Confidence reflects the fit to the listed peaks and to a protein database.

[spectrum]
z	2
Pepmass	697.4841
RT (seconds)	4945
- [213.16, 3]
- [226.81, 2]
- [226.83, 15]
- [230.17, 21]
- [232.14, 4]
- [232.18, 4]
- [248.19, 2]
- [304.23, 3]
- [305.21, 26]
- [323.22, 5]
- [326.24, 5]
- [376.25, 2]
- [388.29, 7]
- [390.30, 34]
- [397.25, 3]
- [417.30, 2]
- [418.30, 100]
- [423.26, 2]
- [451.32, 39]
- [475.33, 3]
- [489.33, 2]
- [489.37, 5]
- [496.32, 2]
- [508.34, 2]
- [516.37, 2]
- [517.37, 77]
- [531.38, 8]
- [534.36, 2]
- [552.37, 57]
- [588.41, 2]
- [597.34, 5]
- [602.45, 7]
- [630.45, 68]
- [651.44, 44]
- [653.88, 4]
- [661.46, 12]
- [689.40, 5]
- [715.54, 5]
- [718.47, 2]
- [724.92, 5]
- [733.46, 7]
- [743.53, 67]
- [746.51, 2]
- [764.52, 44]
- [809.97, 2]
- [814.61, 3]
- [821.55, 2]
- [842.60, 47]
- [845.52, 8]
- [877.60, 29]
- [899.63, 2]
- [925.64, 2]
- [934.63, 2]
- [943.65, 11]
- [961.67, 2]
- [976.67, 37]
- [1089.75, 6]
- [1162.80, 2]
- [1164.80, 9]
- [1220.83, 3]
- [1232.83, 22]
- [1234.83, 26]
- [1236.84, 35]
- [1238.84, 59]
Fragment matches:
* 451.32 = y1
* 552.37 = y2
* 651.44 = y3
* 764.52 = y4
* 877.60 = y5
* 976.67 = y6
* 418.30 = b1
* 517.37 = b2
* 630.45 = b3
* 743.53 = b4
* 842.60 = b5
* 943.65 = b6
* 534.36 = y2-H2O
* 746.51 = y4-H2O
* 925.64 = b6-H2O
* 390.30 = a1
* 489.37 = a2
* 602.45 = a3
* 715.54 = a4
* 814.61 = a5
* 213.16 = int VI
* 326.24 = int VIL
* 305.21 = whole tag
Ranked matches: {"[+304.2071]-IVILVTK[+304.2071]": 0.99}
Mods: a TMTpro tag on the N-terminus and a TMTpro tag on K7 | Molecular formula: C54[13C]14H122N10[15N]4O15 | Calculated monoisotopic mass: 1392.9565 Da | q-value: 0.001 | Residues the ladder does not order: none

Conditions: Enzyme: trypsin. MS instrument: Orbitrap Fusion Lumos.